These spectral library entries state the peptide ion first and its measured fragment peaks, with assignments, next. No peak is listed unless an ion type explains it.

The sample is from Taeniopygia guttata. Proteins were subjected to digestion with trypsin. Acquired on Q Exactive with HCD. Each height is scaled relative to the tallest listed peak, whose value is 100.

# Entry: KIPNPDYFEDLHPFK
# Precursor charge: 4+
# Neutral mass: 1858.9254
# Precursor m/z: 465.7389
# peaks
129.102 / 100 = y1-H2O
130.087 / 33 = y1-NH3
136.076 / 75 = Imm-Y
147.113 / 38 = y1
224.176 / 6 = b2-H2O
242.186 / 8 = b2
294.181 / 7 = y2
391.234 / 58 = y3
424.184 / 6 = internal-PNPD
436.256 / 6 = b4-NH3
453.281 / 24 = b4
885.446 / 8 = y7
1032.508 / 6 = y8
END
Probability: 0.99

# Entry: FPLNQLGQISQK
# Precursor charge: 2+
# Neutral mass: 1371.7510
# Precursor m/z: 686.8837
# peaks
101.071 / 38 = Imm-Q
120.081 / 100 = Imm-F
129.102 / 81 = y1-H2O
130.086 / 42 = y1-NH3
147.113 / 61 = y1
217.133 / 27 = a2
245.128 / 21 = b2
258.145 / 20 = y2-NH3
325.187 / 10 = internal-PLN
362.204 / 23 = y3
613.345 / 9 = y11 2+
660.367 / 23 = y6
773.460 / 13 = y7
1015.557 / 20 = y9
1128.626 / 12 = y10
END
Probability: 0.99

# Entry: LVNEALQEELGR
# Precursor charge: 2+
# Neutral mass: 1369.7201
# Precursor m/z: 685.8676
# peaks
101.071 / 2 = Imm-Q
102.055 / 4 = Imm-E
158.093 / 2 = y1-NH3
171.113 / 2 = internal-LG
175.119 / 13 = y1
185.165 / 100 = a2
213.160 / 34 = b2
214.119 / 17 = internal-VN
216.098 / 12 = internal-NE-CO
226.082 / 9 = internal-NE-H2O
232.141 / 18 = y2
244.093 / 35 = internal-NE
297.119 / 3 = internal-NEA-H2O
315.128 / 32 = internal-NEA
327.202 / 19 = b3
345.224 / 12 = y3
414.198 / 2 = internal-VNEA
456.248 / 4 = b4
474.266 / 16 = y4
603.310 / 24 = y5
713.358 / 5 = y6-H2O
731.368 / 39 = y6
844.451 / 46 = y7
898.465 / 3 = y8-NH3
915.490 / 46 = y8
1044.534 / 22 = y9
1141.546 / 8 = y10-NH3
1158.574 / 64 = y10
END
Probability: 0.99